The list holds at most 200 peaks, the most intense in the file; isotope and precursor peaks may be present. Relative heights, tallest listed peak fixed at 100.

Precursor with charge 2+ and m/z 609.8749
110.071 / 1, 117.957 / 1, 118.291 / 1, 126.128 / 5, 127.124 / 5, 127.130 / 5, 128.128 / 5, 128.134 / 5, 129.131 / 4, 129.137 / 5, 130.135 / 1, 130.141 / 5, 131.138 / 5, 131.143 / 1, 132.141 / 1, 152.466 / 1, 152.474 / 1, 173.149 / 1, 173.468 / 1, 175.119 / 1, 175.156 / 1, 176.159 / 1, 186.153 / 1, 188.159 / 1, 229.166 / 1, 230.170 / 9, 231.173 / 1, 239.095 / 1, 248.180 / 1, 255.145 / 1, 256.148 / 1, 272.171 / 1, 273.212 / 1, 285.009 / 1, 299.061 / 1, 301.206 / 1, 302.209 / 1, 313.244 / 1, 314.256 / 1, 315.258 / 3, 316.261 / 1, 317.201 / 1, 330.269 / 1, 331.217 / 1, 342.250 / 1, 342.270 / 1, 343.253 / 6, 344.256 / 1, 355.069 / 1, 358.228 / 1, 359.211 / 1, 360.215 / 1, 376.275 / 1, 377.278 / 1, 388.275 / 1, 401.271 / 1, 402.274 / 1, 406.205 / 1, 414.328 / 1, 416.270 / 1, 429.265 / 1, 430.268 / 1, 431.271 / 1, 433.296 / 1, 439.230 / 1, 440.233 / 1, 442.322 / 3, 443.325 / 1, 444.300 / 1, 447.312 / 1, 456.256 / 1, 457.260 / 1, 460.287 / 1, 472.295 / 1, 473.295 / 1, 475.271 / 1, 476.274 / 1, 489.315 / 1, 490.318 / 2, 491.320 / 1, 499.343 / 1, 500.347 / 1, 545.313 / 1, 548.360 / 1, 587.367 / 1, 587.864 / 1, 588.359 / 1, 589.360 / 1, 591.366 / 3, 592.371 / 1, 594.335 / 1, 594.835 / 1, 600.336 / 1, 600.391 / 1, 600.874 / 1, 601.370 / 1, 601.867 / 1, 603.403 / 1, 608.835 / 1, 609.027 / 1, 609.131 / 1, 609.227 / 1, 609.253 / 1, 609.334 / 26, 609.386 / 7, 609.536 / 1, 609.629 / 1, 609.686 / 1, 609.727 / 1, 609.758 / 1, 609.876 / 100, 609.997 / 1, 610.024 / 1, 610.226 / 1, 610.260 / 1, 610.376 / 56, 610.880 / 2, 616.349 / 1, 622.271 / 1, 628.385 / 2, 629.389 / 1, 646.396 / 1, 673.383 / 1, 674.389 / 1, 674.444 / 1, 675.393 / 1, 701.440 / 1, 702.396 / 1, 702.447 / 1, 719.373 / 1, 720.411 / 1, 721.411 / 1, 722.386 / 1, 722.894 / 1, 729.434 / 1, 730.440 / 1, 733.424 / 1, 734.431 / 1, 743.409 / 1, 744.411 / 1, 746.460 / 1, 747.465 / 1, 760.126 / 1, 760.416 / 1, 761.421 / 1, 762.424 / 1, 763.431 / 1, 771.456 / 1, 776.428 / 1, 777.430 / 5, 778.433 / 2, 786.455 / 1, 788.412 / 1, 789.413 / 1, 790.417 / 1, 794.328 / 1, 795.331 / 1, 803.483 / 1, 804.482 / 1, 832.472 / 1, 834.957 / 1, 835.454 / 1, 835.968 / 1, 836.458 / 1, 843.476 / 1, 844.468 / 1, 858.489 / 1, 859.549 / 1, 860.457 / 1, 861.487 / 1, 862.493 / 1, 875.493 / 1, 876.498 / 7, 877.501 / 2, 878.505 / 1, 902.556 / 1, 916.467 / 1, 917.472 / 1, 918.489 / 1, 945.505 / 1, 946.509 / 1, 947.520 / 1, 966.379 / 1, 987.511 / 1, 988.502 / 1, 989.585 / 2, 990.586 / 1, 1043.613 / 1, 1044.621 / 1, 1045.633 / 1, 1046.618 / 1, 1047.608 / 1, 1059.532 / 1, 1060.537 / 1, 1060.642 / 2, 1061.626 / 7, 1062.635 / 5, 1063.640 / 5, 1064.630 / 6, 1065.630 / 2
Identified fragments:
126.13	tag reporter
127.12	tag reporter
127.13	tag reporter
128.13	tag reporter
128.13	tag reporter
129.13	tag reporter
129.14	tag reporter
130.14	tag reporter
130.14	tag reporter
131.14	tag reporter
131.14	tag reporter
132.14	tag reporter isotope
230.17	intact tag
231.17	intact tag isotope
315.26	a1
316.26	a1 isotope
343.25	b1
344.26	b1 isotope
376.28	y1
377.28	y1 isotope
414.33	a2
416.27	y2-NH3
433.30	y2
442.32	b2
443.33	b2 isotope
490.32	y3
491.32	y3 isotope
499.34	b3
500.35	b3 isotope
591.37	y4
592.37	y4 isotope
600.39	a4
600.87	parent-H2O 2+
601.37	parent-H2O 2+ isotope
601.87	parent-H2O 2+ 2nd isotope
609.88	parent 2+
628.39	b4
629.39	b4 isotope
701.44	a5
702.40	y5-H2O
702.45	a5 isotope
720.41	y5
721.41	y5 isotope
729.43	b5
730.44	b5 isotope
777.43	y6
778.43	y6 isotope
786.46	b6
843.48	b7
858.49	y7-H2O
876.50	y7
877.50	y7 isotope
878.51	y7 2nd isotope
Call: [+229.1629]-IVGETGGK[+229.1629]
Probability correct: 99%
Chemical formula: C48[13C]8H97N11[15N]2O16 | Precursor error: -2.7 ppm | Intensity explained: 55% | Backbone bonds with an ion: 7 of 7 | Source protein: L-glutamate gamma-semialdehyde dehydrogenase (CTHT_0060010, G0SEX2) | Position in protein: 297-304 | Neutral mass: 1217.735 Da | Residues whose order the peaks leave open: none

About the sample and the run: This sample is of Thermochaetoides thermophila origin. Experimental condition: strain: CGMCC 3.17990; material: mycelium; medium: CCM medium; time: 3 days growth; temperature: 30, 50 and 55 °C mixed in one TMT set; fraction: 3. The proteins had been digested by trypsin. MS2 spectra: HCD, acquired on Q Exactive Plus.